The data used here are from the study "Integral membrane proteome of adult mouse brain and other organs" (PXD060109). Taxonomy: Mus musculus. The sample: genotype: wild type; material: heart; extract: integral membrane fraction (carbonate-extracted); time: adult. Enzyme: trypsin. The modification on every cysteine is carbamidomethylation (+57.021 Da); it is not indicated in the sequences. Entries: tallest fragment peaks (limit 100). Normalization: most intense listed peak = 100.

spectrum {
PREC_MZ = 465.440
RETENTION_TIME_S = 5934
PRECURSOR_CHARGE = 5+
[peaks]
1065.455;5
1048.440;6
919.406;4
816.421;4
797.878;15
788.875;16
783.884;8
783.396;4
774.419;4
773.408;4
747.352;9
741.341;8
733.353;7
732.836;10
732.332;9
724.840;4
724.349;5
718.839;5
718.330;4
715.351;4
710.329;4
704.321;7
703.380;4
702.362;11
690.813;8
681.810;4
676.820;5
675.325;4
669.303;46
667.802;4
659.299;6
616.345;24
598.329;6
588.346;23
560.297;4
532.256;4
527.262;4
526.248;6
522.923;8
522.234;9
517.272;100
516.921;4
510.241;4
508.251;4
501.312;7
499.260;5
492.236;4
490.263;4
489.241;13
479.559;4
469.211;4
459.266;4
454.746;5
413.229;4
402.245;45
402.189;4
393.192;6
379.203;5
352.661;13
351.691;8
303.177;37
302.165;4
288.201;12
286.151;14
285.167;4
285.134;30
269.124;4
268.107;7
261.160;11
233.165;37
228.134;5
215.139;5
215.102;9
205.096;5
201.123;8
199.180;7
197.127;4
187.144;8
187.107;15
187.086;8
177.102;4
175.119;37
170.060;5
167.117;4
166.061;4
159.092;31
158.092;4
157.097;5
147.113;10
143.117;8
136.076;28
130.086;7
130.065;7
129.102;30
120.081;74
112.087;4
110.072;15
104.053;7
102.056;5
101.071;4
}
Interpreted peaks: 175.119 is y1, 303.177 is y2, 402.245 is y3, 517.272 is y4, 616.345 is y5, 285.134 is b2, 413.229 is b3, 560.297 is b4, 675.325 is b5, 1048.440 is b8, 690.813 is b11^2, 747.352 is b12^2, 797.878 is b13^2, 532.256 is b13^3, 158.092 is y1-NH3, 285.167 is y2-H2O, 286.151 is y2-NH3, 499.260 is y4-H2O, 598.329 is y5-H2O, 816.421 is y14-NH3^2, 681.810 is b11-H2O^2, 788.875 is b13-H2O^2, 177.102 is internal-GF-CO, 187.107 is internal-VD-CO, 187.144 is internal-IT-CO, 197.127 is internal-IT-H2O, 205.096 is internal-GF, 215.102 is internal-VD, 215.139 is internal-IT, 228.134 is internal-VQ, 233.165 is internal-FI-CO, 261.160 is internal-FI, 101.071 is immonium Q, 102.056 is immonium E, 110.072 is immonium H, 112.087 is immonium R-NH3, 120.081 is immonium F
Candidate: FHKFDEDEKGFITIVDVQR (prob. 99%)
Formula: C106H159N27O32 | Calculated mass: 2322.1644 Da | Explained intensity: 54% | Bond coverage: 13 of 18 | Protein match: Glycerol-3-phosphate dehydrogenase, mitochondrial (Gpd2, Q64521) | Taxon: Mus musculus | Measured neutral mass: 2322.164 Da